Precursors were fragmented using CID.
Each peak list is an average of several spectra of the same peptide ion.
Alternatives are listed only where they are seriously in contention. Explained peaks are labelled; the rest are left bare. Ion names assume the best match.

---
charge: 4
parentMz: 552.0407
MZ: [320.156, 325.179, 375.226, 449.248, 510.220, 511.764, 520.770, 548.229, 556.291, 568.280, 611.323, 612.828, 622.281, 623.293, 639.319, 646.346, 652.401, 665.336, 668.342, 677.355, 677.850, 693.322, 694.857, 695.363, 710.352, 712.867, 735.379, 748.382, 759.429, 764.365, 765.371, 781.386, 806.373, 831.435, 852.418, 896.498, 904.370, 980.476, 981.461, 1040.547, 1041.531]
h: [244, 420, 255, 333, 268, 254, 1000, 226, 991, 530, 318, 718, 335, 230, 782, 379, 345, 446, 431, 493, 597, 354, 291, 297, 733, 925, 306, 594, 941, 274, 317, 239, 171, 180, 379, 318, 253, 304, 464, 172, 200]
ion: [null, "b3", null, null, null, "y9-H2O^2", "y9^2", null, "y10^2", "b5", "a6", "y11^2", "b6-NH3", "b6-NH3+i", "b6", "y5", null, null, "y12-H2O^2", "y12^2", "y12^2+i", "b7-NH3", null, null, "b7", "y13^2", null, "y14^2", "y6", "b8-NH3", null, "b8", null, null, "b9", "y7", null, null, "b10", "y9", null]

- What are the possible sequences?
  - PLNWGAAAAELAGSHLDEVKR | confident, 99%

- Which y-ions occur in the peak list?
  y5, y6, y7, y9, y10, y11, y12, y13 and y14.

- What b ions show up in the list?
  b3, b5, b6, b7, b8, b9 and b10.